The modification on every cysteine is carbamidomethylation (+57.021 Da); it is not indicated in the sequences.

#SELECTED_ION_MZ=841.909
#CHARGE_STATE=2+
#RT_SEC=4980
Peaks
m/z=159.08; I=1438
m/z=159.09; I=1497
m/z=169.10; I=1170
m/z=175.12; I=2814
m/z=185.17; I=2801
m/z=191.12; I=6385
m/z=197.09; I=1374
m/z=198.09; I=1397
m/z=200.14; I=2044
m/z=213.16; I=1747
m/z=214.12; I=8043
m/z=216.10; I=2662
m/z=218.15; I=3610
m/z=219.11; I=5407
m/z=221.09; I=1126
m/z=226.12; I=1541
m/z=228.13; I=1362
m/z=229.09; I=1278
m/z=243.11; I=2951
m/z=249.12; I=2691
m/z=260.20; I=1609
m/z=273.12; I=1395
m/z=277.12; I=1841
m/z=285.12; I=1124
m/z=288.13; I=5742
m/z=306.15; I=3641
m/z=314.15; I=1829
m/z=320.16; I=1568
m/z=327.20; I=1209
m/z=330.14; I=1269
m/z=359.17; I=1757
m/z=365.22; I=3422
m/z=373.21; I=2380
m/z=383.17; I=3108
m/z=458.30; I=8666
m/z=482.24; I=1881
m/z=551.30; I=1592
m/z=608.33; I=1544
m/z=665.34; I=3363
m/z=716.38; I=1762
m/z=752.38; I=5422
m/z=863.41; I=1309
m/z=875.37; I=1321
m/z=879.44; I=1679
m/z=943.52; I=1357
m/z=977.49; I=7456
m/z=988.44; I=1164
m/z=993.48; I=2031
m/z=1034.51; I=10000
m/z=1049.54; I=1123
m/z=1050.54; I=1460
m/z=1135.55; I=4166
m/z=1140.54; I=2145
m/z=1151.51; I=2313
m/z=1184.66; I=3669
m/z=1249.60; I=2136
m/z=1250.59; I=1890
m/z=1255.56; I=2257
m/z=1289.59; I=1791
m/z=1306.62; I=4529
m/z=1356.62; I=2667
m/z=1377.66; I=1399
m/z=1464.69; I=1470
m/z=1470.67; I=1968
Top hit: AFSAGNTGPQSGGWFAK
Est. probability: 99%
Formula: C76H107N21O23 | Intensity explained: 53% | Residues the ladder does not order: A1-F2, P9-Q10, A16-K17
Identified fragments:
int SA: 159.08
immonium W: 159.09
a2: 191.12
int NT-H2O: 198.09
y2-H2O: 200.14
int NT: 216.10
y2: 218.15
b2: 219.11
int PQ: 226.12
int AGN: 243.11
int GNT: 273.12
b3-H2O: 288.13
b3: 306.15
b4-H2O: 359.17
y3: 365.22
y4: 551.30
y5: 608.33
y6: 665.34
y7: 752.38
y8-NH3: 863.41
y9: 977.49
y10: 1034.51
y11: 1135.55
y12: 1249.60
y13-NH3: 1289.59
y13: 1306.62
y14: 1377.66
y15: 1464.69

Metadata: Protease used: trypsin. Recorded on Q Exactive.